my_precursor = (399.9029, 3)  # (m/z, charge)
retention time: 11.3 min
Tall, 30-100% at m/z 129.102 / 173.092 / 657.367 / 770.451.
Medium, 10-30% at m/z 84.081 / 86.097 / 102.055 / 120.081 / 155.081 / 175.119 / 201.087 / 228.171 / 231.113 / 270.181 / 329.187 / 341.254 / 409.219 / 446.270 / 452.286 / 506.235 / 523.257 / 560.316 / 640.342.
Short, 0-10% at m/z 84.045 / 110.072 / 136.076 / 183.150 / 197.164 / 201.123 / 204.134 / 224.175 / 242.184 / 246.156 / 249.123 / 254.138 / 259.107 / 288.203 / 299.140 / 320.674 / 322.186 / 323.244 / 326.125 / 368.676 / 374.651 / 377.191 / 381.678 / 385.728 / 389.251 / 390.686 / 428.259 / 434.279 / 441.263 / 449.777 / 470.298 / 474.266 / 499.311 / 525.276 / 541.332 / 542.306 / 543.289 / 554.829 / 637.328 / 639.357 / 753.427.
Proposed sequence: AEVKLPNGTLR (weak, 50%); alternatively AEVKLPNGTIR (weak, 50%)
Ion assignments, assuming the first:
657.367,y6
173.092,a2
770.451,y7
201.087,b2
102.055,immonium E
175.119,y1
228.171,internal VK
86.097,immonium L/I
640.342,y6-NH3
446.270,y4
341.254,internal VKL
84.081,immonium K-NH3
329.187,y6(2+)
560.316,y5
84.045,immonium E-H2O
288.203,y2
541.332,b5
449.777,y8(2+)
554.829,y10-H2O(2+)
753.427,y7-NH3
542.306,y5-H2O
543.289,y5-NH3
639.357,y6-H2O
499.311,y9(2+)
320.674,y6-NH3(2+)
389.251,y3
385.728,y7(2+)
441.263,y8-NH3(2+)
428.259,y4-H2O
470.298,internal EVKL
242.184,internal KL

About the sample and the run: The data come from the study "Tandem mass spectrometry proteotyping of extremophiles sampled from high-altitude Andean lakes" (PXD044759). Recorded for this sample: organism: unclassified Chromatiaceae bacterium; strain: isolate SS13; material: cells. Protease used: trypsin. Instrument | Q Exactive HF.